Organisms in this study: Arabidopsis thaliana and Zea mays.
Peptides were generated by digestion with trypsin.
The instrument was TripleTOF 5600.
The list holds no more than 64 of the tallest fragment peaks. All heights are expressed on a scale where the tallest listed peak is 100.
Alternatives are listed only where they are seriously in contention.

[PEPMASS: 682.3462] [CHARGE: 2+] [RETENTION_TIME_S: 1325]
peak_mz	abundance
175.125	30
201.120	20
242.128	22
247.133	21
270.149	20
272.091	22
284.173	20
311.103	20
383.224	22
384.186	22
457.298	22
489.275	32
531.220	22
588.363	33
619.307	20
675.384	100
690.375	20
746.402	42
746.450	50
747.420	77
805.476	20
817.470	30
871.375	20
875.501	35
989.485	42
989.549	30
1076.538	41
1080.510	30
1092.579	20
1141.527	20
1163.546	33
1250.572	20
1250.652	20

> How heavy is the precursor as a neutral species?
A neutral mass of 1362.678 Da follows from (m/z − 1.00728) × 2.

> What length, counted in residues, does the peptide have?
It has 15 residues.

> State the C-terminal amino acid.
Arginine, R.

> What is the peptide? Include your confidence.
LSSSDGAASVSGVAR (confidence 99%)

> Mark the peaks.
175.125 → y1
489.275 → y5
588.363 → y6
675.384 → y7
746.402 → y8
817.470 → y9
989.485 → y11
1076.538 → y12
1163.546 → y13
1250.572 → y14
201.120 → b2
270.149 → b3-H2O

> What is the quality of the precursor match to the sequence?
A theoretical m/z of 682.3442 puts the error at +2.9 ppm.

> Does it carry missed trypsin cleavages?
Count: 0.

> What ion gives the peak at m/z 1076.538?
The annotation at m/z 1076.538 is y12, which stands for the last 12 residues (SDGAASVSGVAR), charge 1+.